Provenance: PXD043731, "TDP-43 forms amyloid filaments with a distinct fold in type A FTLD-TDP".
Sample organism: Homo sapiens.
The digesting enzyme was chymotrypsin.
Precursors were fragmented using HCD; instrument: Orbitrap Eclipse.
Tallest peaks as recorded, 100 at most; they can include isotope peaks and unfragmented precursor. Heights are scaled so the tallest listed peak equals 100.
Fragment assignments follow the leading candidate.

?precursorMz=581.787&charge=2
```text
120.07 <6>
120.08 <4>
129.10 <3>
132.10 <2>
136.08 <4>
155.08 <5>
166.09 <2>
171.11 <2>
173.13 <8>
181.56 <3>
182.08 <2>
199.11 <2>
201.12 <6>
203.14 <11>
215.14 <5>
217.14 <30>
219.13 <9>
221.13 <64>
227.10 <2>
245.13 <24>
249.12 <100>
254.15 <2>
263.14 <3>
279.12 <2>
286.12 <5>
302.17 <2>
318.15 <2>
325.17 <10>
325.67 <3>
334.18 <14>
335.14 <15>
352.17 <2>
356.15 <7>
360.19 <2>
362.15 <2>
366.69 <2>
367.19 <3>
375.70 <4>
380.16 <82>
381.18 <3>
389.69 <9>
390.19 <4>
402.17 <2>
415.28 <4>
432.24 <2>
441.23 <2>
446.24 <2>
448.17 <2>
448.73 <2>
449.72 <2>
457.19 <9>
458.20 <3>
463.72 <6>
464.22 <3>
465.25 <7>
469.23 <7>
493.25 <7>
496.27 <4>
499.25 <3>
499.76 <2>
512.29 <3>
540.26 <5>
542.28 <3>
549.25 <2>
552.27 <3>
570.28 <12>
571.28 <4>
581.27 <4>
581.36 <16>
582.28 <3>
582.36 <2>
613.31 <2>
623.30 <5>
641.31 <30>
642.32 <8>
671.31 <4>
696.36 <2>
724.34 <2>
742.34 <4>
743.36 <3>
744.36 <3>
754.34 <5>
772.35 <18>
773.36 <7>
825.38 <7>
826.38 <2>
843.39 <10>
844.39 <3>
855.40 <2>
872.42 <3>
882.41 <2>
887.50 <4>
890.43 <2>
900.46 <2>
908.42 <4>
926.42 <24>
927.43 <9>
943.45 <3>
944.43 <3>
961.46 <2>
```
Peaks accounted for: 120.07 [y(1)] | 171.11 [a(2)] | 199.11 [b(2)] | 201.12 [y(2)-H2O] | 219.13 [y(2)] | 302.17 [y(3)-H2O] | 356.15 [internal-PEE] | 457.19 [b(4)] | 469.23 [internal-PEEI] | 540.26 [internal-PEEIA] | 542.28 [a(5)] | 552.27 [b(5)-H2O] | 570.28 [b(5)] | 571.28 [b(5) isotope] | 613.31 [a(6)] | 623.30 [b(6)-H2O] | 641.31 [b(6)] | 642.32 [b(6) isotope] | 671.31 [internal-PEEIAM] | 744.36 [a(7)] | 754.34 [b(7)-H2O] | 772.35 [b(7)] | 773.36 [b(7) isotope] | 825.38 [b(8)-H2O] | 826.38 [b(8)-H2O isotope] | 843.39 [b(8)] | 844.39 [b(8) isotope] | 926.42 [b(9)-H2O] | 927.43 [b(9)-H2O isotope] | 944.43 [b(9)]
Proposed sequence: TPEEIAMATVT [99%]
PTMs: none; Formula: C49H83N11O19S; Bonds covered: 8 of 10; Source protein: Fructose-bisphosphate aldolase C (ALDOC, P09972); Protein's organism: Homo sapiens; Order not shown by the fragments: T1-P2